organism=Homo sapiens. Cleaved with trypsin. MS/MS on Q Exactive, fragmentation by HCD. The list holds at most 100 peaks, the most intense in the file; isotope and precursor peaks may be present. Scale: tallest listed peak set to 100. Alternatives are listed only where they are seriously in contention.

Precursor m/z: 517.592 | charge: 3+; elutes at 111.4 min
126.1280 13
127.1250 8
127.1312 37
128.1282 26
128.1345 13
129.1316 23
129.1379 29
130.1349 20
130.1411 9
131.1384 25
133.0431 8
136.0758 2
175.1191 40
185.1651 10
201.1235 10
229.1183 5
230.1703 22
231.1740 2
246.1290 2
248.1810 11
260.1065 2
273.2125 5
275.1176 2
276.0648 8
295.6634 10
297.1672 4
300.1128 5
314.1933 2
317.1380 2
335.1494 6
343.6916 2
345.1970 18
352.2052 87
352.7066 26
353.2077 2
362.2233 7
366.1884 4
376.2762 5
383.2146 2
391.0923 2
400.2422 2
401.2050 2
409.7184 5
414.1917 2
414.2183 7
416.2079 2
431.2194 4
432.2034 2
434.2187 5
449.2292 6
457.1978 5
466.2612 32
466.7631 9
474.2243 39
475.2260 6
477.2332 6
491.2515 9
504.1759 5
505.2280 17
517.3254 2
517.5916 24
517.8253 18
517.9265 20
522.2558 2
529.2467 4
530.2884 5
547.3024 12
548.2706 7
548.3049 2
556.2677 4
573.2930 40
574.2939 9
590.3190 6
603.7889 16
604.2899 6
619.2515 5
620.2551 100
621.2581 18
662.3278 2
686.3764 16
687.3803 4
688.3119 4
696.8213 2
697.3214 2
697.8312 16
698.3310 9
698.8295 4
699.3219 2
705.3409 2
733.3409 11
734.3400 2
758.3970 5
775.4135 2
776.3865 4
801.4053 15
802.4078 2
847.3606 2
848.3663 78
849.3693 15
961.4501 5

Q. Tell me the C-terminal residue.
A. Arginine (R)

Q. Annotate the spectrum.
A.
m/z 620.2551: b3+
m/z 352.2052: y5++
m/z 848.3663: b5+
m/z 573.2930: y4-NH3+
m/z 175.1191: y1+
m/z 474.2243: y3-NH3+
m/z 127.1312: reporter ion
m/z 466.2612: y7++
m/z 129.1379: reporter ion
m/z 128.1282: reporter ion
m/z 352.7066: y5++ isotope
m/z 131.1384: reporter ion
m/z 517.5916: p+++
m/z 129.1316: reporter ion
m/z 230.1703: intact tag
m/z 517.9265: p+++ isotope
m/z 130.1349: reporter ion
m/z 621.2581: b3+ isotope
m/z 345.1970: b1+
m/z 505.2280: b2+
m/z 686.3764: y5-NH3+
m/z 603.7889: y9++
m/z 849.3693: b5+ isotope
m/z 801.4053: y6-NH3+
m/z 126.1280: reporter ion
m/z 128.1345: reporter ion
m/z 733.3409: b4+
m/z 295.6634: y4++
m/z 201.1235: internal-DL-CO
m/z 466.7631: y7++ isotope
m/z 491.2515: y3+
m/z 574.2939: y4-NH3+ isotope
m/z 130.1411: reporter ion
m/z 127.1250: reporter ion
m/z 133.0431: imm(C(cam))
m/z 276.0648: internal-C[Carbamidomethyl]D
m/z 604.2899: y9++ isotope
m/z 477.2332: a2+
m/z 590.3190: y4+
m/z 475.2260: y3-NH3+ isotope
m/z 229.1183: internal-DL
m/z 961.4501: b6+
m/z 504.1759: internal-C[Carbamidomethyl]DLD
m/z 409.7184: y6++
m/z 687.3803: y5-NH3+ isotope
m/z 246.1290: y3++
m/z 401.2050: y6-NH3++
m/z 314.1933: y2-NH3+
m/z 353.2077: y5++ 2nd isotope
m/z 734.3400: b4+ isotope
m/z 343.6916: y5-NH3++
m/z 231.1740: intact tag isotope
m/z 705.3409: a4+
m/z 416.2079: internal-VC[Carbamidomethyl]R
m/z 802.4078: y6-NH3+ isotope
m/z 317.1380: internal-C[Carbamidomethyl]R
m/z 260.1065: internal-VC[Carbamidomethyl]

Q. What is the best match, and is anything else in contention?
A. [TMT6plex]-DC[Carbamidomethyl]DLDIVC[Carbamidomethyl]RR
Confidence: firm, 99%

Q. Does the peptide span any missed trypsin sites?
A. 1 found, after R9.